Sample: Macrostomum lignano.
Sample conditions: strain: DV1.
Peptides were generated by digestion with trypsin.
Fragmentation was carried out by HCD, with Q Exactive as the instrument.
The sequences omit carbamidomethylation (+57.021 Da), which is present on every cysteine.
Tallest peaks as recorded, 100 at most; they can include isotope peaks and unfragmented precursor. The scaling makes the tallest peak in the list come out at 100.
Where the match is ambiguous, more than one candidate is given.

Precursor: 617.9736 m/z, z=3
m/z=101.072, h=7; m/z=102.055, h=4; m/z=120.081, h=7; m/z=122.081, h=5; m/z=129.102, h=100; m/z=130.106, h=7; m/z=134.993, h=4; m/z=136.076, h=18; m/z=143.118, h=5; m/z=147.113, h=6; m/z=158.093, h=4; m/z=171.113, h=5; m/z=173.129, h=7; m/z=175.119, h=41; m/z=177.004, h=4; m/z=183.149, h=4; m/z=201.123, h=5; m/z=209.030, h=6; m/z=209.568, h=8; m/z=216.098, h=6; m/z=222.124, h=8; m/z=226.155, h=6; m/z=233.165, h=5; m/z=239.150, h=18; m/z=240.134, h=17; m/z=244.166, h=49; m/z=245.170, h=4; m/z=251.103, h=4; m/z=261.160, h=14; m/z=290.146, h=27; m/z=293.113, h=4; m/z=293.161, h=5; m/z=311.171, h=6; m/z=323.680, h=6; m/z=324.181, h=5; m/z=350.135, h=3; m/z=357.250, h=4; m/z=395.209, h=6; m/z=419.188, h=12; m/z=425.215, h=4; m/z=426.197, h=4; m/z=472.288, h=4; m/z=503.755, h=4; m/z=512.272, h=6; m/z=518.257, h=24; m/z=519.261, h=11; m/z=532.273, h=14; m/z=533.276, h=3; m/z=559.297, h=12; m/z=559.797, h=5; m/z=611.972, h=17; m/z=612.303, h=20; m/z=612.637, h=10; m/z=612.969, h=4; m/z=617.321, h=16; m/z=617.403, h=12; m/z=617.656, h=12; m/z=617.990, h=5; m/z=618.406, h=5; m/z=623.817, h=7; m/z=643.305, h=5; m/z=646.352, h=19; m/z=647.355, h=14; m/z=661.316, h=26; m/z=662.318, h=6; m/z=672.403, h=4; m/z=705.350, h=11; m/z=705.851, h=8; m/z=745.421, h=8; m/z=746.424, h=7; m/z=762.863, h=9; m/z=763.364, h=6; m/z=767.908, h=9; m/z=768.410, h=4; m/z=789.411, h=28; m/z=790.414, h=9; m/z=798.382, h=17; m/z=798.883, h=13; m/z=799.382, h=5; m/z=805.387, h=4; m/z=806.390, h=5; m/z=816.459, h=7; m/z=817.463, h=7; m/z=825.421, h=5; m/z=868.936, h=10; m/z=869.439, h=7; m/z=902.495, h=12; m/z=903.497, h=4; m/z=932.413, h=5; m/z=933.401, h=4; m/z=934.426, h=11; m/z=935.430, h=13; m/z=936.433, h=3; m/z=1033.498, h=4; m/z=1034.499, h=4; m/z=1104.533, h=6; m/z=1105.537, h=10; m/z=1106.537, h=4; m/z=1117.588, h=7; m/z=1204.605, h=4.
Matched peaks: 175.12: y1 +R, 290.15: y2 +D, 419.19: y3 +E, 532.27: y4 +L, 661.32: y5 +E, 789.41: y6 +K, 395.21: y6^2, 902.50: y7 +I, 1117.59: y9 +SQ, 559.30: y9^2, 623.82: y10^2 +E, 705.35: y11^2 +Y, 762.86: y12^2 +D, 798.38: y13^2 +A, 158.09: y1-17, 643.31: y5-18, 239.15: b2-18, 240.13: b2-17, 120.08: b2-18^2, 311.17: b3-17, 425.22: b4-18, 426.20: b4-17, 932.41: b8-18, 933.40: b8-17, 101.07: a1, 611.97: parent-18^3, 216.10: internal-SQ, 293.11: internal-YE, 350.14: internal-ADY, 102.06: E immonium, 136.08: Y immonium, 533.28: y4 13C, 559.80: y9^2 13C, 612.30: parent-18^3 13C, 612.64: parent-18^3 13C2, 612.97: parent-18^3 13C3, 662.32: y5 13C, 705.85: y11^2 13C, 763.36: y12^2 13C, 790.41: y6 13C, 798.88: y13^2 13C, 799.38: y13^2 13C2, 903.50: y7 13C
Top candidate: QKADYESQIKELEDR
Chance of being right: 0.99
Modifications: none | Calculated mass: 1850.9010 Da | Precursor mass error: -1.1 ppm | Measured neutral mass: 1850.899 Da | Stretches of unproven order: Q1-K2, S7-Q8
Probable second peptide in the scan: LSDFRADEVAVKVEDR/3 at m/z 616.99, with 201.12: b2, 518.26: y4, 646.35: y5, 745.42: y6, 805.39: b7, 816.46: y7, 934.43: b8, 1033.50: b9, 1104.53: b10